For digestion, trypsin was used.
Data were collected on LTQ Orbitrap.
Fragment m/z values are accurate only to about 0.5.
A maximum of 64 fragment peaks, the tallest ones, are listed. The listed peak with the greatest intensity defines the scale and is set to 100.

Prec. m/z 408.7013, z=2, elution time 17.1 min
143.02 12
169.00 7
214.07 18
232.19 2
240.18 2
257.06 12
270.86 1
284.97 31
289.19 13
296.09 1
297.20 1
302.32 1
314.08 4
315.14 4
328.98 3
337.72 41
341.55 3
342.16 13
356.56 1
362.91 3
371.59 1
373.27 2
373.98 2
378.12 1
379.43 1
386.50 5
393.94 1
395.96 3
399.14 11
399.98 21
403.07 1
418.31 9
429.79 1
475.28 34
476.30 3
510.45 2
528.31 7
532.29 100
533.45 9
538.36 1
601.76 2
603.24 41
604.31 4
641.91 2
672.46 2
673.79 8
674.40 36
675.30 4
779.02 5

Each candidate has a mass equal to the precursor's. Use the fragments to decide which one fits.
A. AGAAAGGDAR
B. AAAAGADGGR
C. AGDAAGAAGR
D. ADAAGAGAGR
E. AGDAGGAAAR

AAAAGADGGR, listed as B. The number of matched b and y ions is 7 for A, 15 for B, 6 for C, 5 for D and 3 for E.

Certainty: confident
Peak labels: {"532.29": "y6+", "337.72": "y8++", "603.24": "y7+", "674.40": "y8+", "475.28": "y5+", "284.97": "b4+", "399.98": "p-H2O++", "214.07": "b3+", "342.16": "b5+", "289.19": "y3+", "257.06": "a4+", "143.02": "b2+", "533.45": "y6+ isotope", "528.31": "b7+", "604.31": "y7+ isotope", "675.30": "y8+ isotope", "476.30": "y5+ isotope", "232.19": "y2+"}